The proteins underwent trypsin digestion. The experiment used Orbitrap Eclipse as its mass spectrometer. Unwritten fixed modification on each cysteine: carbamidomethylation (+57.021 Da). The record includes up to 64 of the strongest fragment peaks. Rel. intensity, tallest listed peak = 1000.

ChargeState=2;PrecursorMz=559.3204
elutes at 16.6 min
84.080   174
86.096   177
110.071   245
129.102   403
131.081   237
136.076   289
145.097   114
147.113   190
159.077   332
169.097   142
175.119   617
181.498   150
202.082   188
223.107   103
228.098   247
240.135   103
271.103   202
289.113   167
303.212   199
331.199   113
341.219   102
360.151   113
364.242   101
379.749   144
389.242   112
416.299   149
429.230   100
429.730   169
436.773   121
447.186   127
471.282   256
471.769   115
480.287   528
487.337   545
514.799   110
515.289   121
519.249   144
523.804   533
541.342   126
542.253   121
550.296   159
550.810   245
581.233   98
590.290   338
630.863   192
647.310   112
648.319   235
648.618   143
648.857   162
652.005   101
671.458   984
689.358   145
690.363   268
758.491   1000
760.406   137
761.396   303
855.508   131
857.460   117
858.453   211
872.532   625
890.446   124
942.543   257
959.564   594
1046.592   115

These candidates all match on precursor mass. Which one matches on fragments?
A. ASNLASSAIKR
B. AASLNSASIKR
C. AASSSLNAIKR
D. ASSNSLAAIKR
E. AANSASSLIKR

D, which is ASSNSLAAIKR.

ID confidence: 99%
Fragment annotation: y1 +R at 175.119 | y2 +K at 303.212 | y3 +I at 416.299 | y4 +A at 487.337 | y6 +LA at 671.458 | y7 +S at 758.491 | y7++ at 379.749 | y8 +N at 872.532 | y8++ at 436.773 | y9 +S at 959.564 | y9++ at 480.287 | y10 +S at 1046.592 | y10++ at 523.804 | b2 +AS at 159.077 | b4 +SN at 360.151 | b5 +S at 447.186 | y5-NH3 at 541.342 | y8-NH3 at 855.508 | y9-NH3 at 942.543 | y9-H2O++ at 471.282 | y9-NH3++ at 471.769 | y10-H2O++ at 514.799 | y10-NH3++ at 515.289 | b3-H2O at 228.098 | b6-H2O at 542.253 | a2 at 131.081 | p-NH3++ at 550.810 | internal-SN at 202.082 | internal-SSN-H2O at 271.103 | internal-SSN at 289.113 | Imm-K-NH3 at 84.080 | Imm-L/I at 86.096